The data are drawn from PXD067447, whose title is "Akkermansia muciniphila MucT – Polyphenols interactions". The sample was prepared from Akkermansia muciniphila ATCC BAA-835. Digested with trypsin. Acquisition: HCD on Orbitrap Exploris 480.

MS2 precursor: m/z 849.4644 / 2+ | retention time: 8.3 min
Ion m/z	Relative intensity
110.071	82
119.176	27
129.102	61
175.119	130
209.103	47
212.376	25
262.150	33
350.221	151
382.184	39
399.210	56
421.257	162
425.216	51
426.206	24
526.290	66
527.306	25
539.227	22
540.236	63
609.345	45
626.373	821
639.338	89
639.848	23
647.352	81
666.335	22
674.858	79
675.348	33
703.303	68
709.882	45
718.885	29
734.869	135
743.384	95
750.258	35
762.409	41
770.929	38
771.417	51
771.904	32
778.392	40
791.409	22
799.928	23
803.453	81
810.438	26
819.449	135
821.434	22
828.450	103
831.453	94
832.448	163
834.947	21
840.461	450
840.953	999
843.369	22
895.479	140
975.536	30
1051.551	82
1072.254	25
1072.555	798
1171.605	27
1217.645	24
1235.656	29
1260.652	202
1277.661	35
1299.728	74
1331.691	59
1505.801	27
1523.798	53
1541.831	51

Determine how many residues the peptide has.
It contains 15 residues.

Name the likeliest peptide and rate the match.
VLHAPERPGDVKHSR, firm, 99%

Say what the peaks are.
110.071 imm H, 175.119 y_1, 209.103 int. HA, 262.150 y_2, 350.221 b_3, 382.184 y_3-NH3, 399.210 y_3, 421.257 b_4, 426.206 int. RPGD, 526.290 y_9^2, 527.306 y_4, 609.345 y_5-NH3, 626.373 y_5, 639.338 y_11^2, 647.352 b_6, 666.335 y_12-NH3^2, 674.858 y_12^2, 709.882 b_13-H2O^2, 718.885 b_13^2, 734.869 y_13-NH3^2, 743.384 y_13^2, 762.409 b_14^2, 791.409 y_14-NH3^2, 799.928 y_14^2, 803.453 b_7, 840.461 precursor-H2O^2, 840.953 precursor-NH3^2, 895.479 y_8, 1072.555 b_10, 1260.652 y_11-NH3, 1277.661 y_11, 1299.728 b_12, 1331.691 y_12-NH3, 1505.801 b_14-H2O, 1523.798 b_14